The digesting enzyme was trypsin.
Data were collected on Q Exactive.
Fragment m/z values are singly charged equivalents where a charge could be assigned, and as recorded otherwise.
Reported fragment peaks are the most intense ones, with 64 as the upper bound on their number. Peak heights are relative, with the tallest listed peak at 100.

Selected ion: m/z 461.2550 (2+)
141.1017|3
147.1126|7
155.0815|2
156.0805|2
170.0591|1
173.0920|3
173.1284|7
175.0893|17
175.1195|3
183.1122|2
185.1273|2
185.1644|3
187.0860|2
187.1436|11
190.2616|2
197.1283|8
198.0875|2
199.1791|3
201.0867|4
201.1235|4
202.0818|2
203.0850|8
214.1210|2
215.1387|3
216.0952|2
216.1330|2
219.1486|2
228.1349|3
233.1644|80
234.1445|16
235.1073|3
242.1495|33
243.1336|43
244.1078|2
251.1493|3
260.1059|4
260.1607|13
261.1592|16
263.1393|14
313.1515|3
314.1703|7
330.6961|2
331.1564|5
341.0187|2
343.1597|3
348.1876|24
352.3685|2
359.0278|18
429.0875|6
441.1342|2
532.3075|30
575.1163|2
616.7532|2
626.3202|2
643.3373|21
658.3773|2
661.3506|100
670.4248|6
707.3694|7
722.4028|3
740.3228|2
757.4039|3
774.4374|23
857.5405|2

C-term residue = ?
K = lysine.

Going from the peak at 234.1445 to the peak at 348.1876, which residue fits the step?
The two peaks differ by 114.0431; this matches asparagine (N), residue mass 114.0429.

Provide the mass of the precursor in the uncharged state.
Taking the proton mass 1.00728 off the m/z and then multiplying by 2 gives 920.495 Da.

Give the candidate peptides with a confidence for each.
FLEALNSK
Estimated probability: 99%

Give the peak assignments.
| m/z | ion |
|---|---|
| 661.3506 | y6 |
| 233.1644 | a2 |
| 243.1336 | LE internal |
| 532.3075 | y5 |
| 348.1876 | y3 |
| 774.4374 | y7 |
| 643.3373 | y6-H2O |
| 261.1592 | b2 |
| 234.1445 | y2 |
| 147.1126 | y1 |
| 314.1703 | LEA internal |
| 201.0867 | EA internal |
| 215.1387 | LE-CO internal |
| 173.0920 | EA-CO internal |
| 228.1349 | LN internal |
| 757.4039 | y7-NH3 |
| 202.0818 | NS internal |
| 216.1330 | y2-H2O |
| 185.1273 | AL internal |